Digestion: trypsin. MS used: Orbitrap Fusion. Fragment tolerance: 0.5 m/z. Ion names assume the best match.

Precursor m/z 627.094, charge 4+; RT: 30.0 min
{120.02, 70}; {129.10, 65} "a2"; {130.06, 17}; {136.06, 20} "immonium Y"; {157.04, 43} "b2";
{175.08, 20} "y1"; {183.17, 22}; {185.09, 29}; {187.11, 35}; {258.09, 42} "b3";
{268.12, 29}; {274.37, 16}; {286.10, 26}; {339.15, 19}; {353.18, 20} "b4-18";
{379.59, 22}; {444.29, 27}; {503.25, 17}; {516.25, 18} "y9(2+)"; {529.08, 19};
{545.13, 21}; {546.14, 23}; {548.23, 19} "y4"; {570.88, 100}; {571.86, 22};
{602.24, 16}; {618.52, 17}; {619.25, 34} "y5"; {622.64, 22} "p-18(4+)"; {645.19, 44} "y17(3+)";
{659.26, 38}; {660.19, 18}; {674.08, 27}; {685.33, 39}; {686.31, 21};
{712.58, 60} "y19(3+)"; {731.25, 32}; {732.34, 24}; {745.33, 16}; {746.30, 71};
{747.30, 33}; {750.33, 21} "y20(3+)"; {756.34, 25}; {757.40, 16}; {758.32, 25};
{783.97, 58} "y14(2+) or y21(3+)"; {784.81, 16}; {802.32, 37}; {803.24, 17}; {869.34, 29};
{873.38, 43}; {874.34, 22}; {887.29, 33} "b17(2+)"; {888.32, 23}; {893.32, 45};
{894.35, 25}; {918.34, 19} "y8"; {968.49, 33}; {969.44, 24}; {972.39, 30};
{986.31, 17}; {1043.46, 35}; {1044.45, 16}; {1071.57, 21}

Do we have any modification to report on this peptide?
No modification to report.

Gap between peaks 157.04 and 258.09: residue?
Measured gap 101.05 versus residue mass 101.05: a match to threonine (T).

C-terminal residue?
Arginine [R].

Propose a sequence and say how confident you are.
GVTLDSIRPLAYSTLADLAHHVR
Conf.: 0.99
Competing matches: none close

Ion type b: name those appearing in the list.
b2, b3 and b17.